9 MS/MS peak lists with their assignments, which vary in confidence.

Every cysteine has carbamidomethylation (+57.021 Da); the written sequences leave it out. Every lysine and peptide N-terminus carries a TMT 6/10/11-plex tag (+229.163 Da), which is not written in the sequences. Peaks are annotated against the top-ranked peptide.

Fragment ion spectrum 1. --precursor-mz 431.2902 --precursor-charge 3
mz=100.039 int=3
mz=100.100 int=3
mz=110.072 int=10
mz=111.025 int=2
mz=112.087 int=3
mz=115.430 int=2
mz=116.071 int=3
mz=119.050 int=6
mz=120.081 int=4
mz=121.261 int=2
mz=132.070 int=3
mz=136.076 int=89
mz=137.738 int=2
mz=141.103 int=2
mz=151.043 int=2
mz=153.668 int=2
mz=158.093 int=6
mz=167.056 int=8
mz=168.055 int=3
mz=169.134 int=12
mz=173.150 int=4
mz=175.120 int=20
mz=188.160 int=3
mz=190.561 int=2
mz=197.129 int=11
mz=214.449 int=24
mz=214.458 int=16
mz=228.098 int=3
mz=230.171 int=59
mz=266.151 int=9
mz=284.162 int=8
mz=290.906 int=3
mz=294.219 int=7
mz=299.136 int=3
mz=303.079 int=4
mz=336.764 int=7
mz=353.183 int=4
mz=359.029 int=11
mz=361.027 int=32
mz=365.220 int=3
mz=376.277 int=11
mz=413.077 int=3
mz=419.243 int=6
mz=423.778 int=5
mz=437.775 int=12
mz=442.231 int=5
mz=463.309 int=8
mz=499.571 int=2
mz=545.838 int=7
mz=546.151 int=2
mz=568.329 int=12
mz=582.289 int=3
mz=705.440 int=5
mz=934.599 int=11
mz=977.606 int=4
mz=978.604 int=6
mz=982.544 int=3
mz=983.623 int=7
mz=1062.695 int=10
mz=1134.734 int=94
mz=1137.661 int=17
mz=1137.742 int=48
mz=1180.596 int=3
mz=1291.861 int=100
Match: no reliable match

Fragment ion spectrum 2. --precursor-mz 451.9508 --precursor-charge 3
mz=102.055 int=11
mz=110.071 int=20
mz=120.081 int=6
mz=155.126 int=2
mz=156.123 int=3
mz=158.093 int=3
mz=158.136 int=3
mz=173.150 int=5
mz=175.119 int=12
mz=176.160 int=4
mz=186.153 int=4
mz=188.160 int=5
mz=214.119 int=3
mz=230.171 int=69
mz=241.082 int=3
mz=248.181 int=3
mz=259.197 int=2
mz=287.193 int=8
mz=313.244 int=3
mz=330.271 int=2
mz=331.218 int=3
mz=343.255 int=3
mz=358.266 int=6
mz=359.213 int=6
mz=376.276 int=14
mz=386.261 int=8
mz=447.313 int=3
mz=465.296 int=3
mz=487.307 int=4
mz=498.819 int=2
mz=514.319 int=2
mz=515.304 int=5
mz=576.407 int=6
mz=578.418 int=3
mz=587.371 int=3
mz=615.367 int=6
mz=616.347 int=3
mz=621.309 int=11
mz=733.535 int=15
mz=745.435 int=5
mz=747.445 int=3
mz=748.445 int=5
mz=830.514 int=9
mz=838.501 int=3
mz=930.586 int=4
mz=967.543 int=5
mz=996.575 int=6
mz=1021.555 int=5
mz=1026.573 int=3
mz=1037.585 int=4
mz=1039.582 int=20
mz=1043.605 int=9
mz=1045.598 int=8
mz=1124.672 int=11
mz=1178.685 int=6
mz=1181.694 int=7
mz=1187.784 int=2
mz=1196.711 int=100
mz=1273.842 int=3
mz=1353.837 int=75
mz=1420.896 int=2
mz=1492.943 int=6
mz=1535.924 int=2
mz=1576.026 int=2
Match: no confident match

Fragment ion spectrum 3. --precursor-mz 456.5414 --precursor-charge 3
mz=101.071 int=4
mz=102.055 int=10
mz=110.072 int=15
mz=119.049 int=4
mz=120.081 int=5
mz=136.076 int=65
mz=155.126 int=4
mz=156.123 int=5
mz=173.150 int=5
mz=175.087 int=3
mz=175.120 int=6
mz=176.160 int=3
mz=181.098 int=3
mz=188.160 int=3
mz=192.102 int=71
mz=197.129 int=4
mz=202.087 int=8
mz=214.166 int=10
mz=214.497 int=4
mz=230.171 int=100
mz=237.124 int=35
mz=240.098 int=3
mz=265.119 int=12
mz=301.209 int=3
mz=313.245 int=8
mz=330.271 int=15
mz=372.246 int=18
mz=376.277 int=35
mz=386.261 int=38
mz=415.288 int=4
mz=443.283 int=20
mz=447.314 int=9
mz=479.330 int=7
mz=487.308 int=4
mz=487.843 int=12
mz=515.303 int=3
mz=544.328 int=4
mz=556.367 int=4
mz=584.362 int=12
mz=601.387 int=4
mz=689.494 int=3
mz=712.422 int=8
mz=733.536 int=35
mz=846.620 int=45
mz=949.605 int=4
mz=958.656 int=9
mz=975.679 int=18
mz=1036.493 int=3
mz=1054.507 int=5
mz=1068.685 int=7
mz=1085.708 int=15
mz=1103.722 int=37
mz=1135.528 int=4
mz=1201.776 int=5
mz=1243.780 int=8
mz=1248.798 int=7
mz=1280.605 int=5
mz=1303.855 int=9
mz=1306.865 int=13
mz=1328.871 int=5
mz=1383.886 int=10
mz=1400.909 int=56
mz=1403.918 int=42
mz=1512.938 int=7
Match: unidentified

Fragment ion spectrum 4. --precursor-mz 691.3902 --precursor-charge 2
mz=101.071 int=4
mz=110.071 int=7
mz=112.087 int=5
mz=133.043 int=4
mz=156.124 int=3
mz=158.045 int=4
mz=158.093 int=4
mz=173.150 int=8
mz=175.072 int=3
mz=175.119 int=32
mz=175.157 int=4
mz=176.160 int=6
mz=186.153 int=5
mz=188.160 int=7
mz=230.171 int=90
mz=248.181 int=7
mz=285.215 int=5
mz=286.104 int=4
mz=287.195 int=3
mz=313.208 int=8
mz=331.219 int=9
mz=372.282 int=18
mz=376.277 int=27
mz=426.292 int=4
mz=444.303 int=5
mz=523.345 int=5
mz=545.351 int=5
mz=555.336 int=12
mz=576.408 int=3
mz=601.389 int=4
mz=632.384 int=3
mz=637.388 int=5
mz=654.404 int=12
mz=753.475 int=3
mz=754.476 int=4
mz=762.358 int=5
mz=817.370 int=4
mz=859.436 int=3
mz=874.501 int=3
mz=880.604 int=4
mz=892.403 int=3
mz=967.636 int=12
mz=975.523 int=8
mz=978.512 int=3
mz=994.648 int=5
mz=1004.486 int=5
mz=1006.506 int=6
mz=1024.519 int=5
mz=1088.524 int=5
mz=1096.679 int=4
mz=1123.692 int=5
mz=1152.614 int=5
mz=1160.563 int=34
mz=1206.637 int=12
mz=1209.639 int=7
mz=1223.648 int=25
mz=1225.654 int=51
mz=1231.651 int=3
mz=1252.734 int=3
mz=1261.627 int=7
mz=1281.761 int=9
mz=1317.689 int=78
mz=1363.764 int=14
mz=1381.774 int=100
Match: no confident match

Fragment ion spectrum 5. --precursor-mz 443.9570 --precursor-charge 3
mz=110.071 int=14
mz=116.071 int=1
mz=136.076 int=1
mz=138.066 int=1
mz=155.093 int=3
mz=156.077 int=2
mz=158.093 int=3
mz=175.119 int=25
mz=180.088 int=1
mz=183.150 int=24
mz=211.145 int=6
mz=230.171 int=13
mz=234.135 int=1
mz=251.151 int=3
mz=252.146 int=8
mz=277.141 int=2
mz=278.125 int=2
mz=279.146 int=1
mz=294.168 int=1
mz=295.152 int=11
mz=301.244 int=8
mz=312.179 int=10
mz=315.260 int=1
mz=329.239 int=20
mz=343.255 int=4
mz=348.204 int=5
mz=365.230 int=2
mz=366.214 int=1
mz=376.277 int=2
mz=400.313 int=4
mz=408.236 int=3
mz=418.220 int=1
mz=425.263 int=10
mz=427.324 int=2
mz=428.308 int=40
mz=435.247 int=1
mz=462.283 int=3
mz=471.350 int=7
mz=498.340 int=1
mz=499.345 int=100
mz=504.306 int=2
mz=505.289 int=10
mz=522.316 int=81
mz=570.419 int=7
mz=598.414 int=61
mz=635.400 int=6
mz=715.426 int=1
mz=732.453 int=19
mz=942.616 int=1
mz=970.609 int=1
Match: unidentified

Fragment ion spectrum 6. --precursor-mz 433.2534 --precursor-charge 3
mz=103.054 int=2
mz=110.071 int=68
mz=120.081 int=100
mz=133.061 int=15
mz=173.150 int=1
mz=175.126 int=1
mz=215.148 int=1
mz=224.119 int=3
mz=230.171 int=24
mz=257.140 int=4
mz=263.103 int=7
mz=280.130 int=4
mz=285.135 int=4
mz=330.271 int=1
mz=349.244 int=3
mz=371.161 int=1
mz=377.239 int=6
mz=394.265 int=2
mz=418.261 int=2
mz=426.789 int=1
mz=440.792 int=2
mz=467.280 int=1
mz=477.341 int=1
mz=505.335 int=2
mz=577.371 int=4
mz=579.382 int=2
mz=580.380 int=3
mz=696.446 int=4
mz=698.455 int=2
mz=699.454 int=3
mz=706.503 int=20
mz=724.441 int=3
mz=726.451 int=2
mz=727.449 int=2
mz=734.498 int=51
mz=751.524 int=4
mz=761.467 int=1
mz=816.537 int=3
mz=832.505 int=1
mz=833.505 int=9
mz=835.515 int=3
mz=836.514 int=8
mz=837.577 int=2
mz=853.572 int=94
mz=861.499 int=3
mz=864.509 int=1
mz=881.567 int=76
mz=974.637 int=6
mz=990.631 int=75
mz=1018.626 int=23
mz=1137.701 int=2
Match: no confident match

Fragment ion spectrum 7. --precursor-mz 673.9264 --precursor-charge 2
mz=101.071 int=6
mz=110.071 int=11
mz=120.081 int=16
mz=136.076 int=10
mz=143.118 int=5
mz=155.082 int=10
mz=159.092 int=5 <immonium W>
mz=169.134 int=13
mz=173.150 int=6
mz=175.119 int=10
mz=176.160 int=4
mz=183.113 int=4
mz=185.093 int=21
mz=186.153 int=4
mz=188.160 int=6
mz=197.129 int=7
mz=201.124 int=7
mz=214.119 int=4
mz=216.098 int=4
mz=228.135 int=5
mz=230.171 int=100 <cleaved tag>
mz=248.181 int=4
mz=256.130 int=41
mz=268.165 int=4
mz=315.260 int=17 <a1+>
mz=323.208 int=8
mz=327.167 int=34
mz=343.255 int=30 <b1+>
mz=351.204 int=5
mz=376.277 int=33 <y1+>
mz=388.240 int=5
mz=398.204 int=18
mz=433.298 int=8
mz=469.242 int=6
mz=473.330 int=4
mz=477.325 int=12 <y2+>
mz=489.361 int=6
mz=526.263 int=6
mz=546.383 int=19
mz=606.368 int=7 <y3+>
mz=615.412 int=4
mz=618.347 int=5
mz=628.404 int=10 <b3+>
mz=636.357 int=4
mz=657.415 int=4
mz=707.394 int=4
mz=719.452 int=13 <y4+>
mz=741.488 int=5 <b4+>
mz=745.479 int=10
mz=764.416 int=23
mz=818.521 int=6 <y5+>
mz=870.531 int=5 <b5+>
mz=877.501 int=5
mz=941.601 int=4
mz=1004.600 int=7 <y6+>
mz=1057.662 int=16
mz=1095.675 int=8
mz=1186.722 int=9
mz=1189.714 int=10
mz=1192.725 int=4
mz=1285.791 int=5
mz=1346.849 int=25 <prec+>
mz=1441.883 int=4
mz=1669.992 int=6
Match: LWVLETK (prob. 0.90)
Monoisotopic mass: 1345.8375 Da | Matched intensity: 38%

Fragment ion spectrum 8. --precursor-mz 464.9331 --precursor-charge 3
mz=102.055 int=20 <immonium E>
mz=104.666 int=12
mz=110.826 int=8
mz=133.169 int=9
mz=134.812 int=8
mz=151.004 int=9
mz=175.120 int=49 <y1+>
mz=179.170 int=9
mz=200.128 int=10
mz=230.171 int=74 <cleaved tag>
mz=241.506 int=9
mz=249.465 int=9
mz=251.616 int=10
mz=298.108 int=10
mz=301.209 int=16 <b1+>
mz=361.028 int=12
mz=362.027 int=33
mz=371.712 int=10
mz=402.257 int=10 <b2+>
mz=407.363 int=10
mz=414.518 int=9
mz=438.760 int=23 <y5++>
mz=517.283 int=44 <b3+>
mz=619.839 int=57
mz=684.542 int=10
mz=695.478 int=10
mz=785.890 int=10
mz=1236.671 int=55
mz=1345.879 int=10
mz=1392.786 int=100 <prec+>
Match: ATDQEKSR (prob. 0.65); else anything else (prob. 0.35)

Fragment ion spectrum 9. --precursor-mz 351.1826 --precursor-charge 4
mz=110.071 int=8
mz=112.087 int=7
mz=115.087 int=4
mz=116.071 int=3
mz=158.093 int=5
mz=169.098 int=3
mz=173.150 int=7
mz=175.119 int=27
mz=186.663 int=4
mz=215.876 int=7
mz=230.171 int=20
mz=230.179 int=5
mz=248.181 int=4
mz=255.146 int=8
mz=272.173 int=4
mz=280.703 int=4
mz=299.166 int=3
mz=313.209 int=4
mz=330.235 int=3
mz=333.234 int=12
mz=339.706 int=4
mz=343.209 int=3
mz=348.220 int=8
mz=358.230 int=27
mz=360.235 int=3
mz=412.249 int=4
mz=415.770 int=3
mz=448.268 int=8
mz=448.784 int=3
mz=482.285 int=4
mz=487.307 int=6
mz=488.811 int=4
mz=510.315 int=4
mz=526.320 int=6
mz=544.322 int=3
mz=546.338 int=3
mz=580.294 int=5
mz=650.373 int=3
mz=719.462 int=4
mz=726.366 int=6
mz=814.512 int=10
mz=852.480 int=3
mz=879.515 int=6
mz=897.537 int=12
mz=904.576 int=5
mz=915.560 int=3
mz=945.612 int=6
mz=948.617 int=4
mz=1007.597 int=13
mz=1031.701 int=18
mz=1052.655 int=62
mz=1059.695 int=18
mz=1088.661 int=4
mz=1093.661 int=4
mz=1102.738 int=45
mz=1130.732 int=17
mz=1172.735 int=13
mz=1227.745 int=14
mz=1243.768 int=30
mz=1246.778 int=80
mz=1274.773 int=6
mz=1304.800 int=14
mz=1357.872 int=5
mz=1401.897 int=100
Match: unidentified

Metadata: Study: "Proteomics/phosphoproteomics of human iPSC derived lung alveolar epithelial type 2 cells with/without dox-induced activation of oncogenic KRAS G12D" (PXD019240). Derived from Homo sapiens. The proteins had been digested by trypsin. MS instrument: Q Exactive HF-X. Charge deconvolution was applied to those fragments whose charge was readable.